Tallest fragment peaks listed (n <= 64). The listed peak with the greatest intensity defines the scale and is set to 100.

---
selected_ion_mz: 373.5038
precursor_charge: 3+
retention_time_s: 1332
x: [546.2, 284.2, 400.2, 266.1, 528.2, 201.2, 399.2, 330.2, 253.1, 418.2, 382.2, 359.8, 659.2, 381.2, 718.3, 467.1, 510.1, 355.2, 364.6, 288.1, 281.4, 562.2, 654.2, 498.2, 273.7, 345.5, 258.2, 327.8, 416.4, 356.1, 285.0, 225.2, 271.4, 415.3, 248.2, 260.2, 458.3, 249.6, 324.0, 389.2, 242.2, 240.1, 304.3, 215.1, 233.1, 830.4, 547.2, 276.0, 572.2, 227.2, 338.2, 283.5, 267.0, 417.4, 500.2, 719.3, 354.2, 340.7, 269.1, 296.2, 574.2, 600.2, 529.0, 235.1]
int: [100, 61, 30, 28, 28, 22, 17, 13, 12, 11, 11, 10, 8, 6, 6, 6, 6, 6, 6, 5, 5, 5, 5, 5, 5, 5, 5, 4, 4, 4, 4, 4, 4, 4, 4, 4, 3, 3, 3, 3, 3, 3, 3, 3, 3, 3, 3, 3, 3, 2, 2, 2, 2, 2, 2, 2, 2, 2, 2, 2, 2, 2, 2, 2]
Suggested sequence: DGDIGVM[Oxidation]MHK [likely]; DGDIGVMM[Oxidation]HK [long shot]
Same sequence; the site is what is uncertain.
Protein: S-alkylcysteine N-acetyltransferase (snaA, O34350); Protein positions: 151-160
Annotated peaks under the best match: {"201.2": "b4++", "266.1": "y2-H2O", "284.2": "y2", "288.1": "b3", "359.8": "y6++", "415.3": "y3", "418.2": "b8++", "458.3": "b5", "562.2": "y4", "718.3": "y6", "719.3": "y6 13C"}

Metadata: In terms of species, the sample is from Bacillus subtilis subsp. subtilis NCIB 3610 = ATCC 6051 = DSM 10. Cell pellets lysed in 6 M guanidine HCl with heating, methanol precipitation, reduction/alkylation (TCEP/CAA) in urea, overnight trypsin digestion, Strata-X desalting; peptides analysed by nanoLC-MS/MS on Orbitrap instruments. Recorded for this sample: strain: NCIB 3610; material: pellicle biofilm cells; time: 28 h. Cleaved with trypsin. The fragmentation method was HCD. Fragment m/z values are accurate only to about 0.5.